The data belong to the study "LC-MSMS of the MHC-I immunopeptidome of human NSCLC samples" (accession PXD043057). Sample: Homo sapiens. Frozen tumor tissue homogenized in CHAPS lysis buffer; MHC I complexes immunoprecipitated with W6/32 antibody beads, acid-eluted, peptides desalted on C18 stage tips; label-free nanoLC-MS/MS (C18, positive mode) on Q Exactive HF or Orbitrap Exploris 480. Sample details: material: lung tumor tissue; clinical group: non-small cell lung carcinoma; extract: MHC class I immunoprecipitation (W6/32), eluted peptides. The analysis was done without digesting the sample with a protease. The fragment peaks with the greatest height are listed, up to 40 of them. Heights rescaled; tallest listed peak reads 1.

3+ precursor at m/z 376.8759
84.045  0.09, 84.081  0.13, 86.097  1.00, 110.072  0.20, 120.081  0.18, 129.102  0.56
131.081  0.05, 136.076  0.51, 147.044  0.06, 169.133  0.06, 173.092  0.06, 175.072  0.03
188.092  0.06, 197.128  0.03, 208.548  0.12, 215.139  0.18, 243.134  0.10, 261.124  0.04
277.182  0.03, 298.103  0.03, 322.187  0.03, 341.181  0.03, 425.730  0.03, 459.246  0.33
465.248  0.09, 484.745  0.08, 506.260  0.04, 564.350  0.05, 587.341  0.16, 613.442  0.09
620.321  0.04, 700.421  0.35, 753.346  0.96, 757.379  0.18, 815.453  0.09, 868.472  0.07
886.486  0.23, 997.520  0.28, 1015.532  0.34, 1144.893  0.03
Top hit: LEADLKHRF - 99%
Mods: none; Monoisotopic mass: 1127.6087 Da; Bonds covered: 7 of 8; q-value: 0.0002; Measured neutral mass: 1127.606 Da; Order not shown by the fragments: R8-F9
Explained peaks: {"imm L/I": 86.097, "y5": 700.421, "y8": 1015.532, "y3": 459.246, "y8-H2O": 997.520, "y7": 886.486, "imm H": 110.072, "imm F": 120.081, "a2": 215.139, "y4": 587.341, "imm K-NH3": 84.081, "b2": 243.134, "y6": 815.453, "imm E-H2O": 84.045, "y7-H2O": 868.472, "y2": 322.187}